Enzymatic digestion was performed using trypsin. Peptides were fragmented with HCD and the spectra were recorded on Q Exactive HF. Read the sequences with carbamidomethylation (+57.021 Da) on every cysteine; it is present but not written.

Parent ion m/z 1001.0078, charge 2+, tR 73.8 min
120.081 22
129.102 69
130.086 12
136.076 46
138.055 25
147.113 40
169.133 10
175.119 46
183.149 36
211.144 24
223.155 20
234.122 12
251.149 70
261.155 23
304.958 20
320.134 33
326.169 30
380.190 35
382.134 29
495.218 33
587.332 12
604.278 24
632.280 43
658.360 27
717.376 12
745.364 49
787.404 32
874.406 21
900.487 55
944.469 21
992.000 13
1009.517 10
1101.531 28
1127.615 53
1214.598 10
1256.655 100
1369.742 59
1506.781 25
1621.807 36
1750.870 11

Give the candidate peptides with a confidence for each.
LHEDHLEQVLEAAAQAAR, 99%

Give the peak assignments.
175.119 -> y(1) | 223.155 -> a(2) | 251.149 -> b(2) | 380.190 -> b(3) | 382.134 -> internal HED | 495.218 -> b(4) | 587.332 -> y(6) | 604.278 -> a(5) | 632.280 -> b(5) | 658.360 -> y(7) | 745.364 -> b(6) | 787.404 -> y(8) | 874.406 -> b(7) | 900.487 -> y(9) | 944.469 -> y(17)²⁺ | 992.000 -> prec-H2O²⁺ | 1101.531 -> b(9) | 1127.615 -> y(11) | 1256.655 -> y(12) | 1369.742 -> y(13) | 1506.781 -> y(14) | 1621.807 -> y(15) | 1750.870 -> y(16)

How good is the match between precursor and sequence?
The calculated value is m/z 1001.0111, and the resulting error is -3.2 ppm.

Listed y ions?
y1, y6, y7, y8, y9, y11, y12, y13, y14, y15, y16 and y17.